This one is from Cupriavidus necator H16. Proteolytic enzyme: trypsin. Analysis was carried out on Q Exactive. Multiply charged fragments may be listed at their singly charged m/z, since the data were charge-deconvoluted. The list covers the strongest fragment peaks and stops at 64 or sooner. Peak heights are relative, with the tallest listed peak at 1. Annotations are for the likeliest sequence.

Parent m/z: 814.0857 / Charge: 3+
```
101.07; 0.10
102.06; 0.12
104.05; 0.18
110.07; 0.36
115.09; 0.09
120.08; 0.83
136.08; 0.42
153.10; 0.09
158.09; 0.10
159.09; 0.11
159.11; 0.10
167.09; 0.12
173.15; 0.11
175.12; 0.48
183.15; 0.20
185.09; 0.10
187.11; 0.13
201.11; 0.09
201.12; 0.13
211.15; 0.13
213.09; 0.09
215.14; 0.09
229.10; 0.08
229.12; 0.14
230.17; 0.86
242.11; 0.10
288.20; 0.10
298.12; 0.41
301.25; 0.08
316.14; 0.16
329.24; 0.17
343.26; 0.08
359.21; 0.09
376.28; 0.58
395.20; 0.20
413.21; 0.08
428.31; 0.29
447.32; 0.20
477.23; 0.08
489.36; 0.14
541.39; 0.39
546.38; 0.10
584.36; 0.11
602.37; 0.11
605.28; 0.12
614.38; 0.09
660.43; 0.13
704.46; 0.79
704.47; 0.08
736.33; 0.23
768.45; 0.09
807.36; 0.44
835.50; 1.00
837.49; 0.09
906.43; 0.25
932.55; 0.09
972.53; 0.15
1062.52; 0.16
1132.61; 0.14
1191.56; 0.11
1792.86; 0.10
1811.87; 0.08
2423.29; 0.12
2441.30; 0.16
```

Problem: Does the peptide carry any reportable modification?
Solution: Yes, specifically a TMT 6/10/11-plex tag on the N-terminus and carbamidomethylation on C18.

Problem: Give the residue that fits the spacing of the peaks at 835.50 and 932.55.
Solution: Subtraction gives 97.05, which matches the residue mass of proline (P) (97.05).

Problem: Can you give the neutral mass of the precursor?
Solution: 2439.235 Da, from (m/z − 1.00728) × 3.

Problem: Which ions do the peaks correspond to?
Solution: y1 175.12, y4 477.23, y5 605.28, y6 736.33, y7 807.36, y8 906.43, y10 1062.52, y11 1191.56, b1 329.24, b2 428.31, b3 541.39, b4 704.46, b5 835.50, b6 932.55, y1-NH3 158.09, b8-H2O 1132.61, a1 301.25, internal-SV-CO 159.11, internal-SV 187.11, internal-MP-CO 201.11, internal-VE-CO 201.12, internal-MP 229.10, internal-VE 229.12, internal-PMS-H2O 298.12, internal-PMS 316.14, immonium Q 101.07, immonium E 102.06, immonium M 104.05, immonium Y 136.08, tag ion 230.17

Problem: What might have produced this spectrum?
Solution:
#1 (tmt)-VVIYMPMSVEGVVAMQAC(cam)AR - very strong

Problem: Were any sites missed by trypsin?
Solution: It has none.

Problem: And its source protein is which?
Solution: Acetyl-coenzyme A synthetase (acsA, P31638), residues 141 to 160 (other genes whose proteins hold it: 1).